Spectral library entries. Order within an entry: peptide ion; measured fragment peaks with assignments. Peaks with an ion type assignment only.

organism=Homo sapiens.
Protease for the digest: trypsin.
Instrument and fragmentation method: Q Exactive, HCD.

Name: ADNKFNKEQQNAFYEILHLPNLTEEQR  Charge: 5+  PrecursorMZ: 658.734
101.0715:12 imm. Q
102.0555:15 imm. E
110.0718:57 imm. H
120.0812:100 imm. F
136.0759:72 imm. Y
158.0924:7 y1-NH3
159.0766:6 a2
175.1193:14 y1
184.1084:5 internal-PN-CO
187.0717:7 b2
203.1026:5 internal-TE-CO
212.1032:15 internal-PN
213.0868:4 internal-TE-H2O
215.1387:9 internal-LT
223.1556:15 internal-LH-CO
231.0976:4 internal-TE
240.0985:8 internal-EQ-H2O
243.1449:5 internal-NK
251.1505:30 internal-LH
258.1084:3 internal-EQ
265.1181:6 internal-YE-CO
286.1518:7 y2-NH3
293.1130:11 internal-YE
301.1154:4 b3
303.1776:29 y2
325.1880:6 internal-LPN
364.2347:22 internal-ILH
406.1979:3 internal-YEI
414.2099:5 y3-H2O
432.2197:25 y3
462.2447:4 internal-HLPN
477.3192:3 internal-ILHL
493.2783:6 internal-EILH
543.2544:10 y4-H2O
544.2448:4 y4-NH3
558.2662:4 b5-H2O
561.2636:58 y4
576.2744:5 b5
650.8011:4 b11-NH3++
662.3110:37 y5
673.3049:4 b6-NH3
686.3217:5 b12-NH3++
690.3207:7 b6
694.8290:8 b12++
731.0311:5 b18+++
759.8509:4 b13-NH3++
768.3589:6 b13++
775.3954:6 y6
889.4316:4 y7
914.4183:6 b15++
968.4837:11 y8-H2O
969.4744:6 y8-NH3
970.9520:5 b16++
986.4928:23 y8
1027.5195:5 b17++
1075.5121:4 b9
1099.5811:7 y9
Confidence in the match: 0.99

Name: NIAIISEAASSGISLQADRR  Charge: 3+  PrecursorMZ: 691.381
101.0715:10 imm. Q
102.0555:13 imm. E
112.0873:5 imm. R-NH3
157.1337:9 internal-IA-CO
159.0781:4 internal-AS
173.1287:7 internal-IS-CO
175.1192:24 y1
183.1130:19 internal-IS-H2O
185.1287:10 internal-IA
199.0715:3 internal-SE-H2O
200.1397:100 a2
201.1235:8 internal-IS
211.1074:5 b2-NH3
217.0820:7 internal-SE
228.1346:69 b2
240.1348:7 internal-SGI-H2O
258.1454:4 internal-SGI
271.1797:3 a3
282.1443:5 b3-NH3
288.1187:8 internal-SEA
299.1718:54 b3
313.2101:5 y2-H2O
331.2200:26 y2
359.1558:4 internal-SEAA
401.2039:3 internal-ISEA
412.2563:10 b4
551.7990:4 y10++
628.3194:4 y5-NH3
630.8363:5 y12++
666.3556:18 y13++
730.8795:10 y14++
774.3927:46 y15++
821.9294:5 y16-H2O++
828.4354:6 y7-NH3
830.9354:56 y16++
887.4771:31 y17++
913.9915:5 y18-H2O++
914.4948:6 y18-H2O++ M+1
922.9964:59 y18++
998.5394:4 y9-NH3
1085.5629:6 y10-NH3
1172.5972:8 y11-NH3
1243.6484:4 y12-NH3
Confidence in the match: 0.90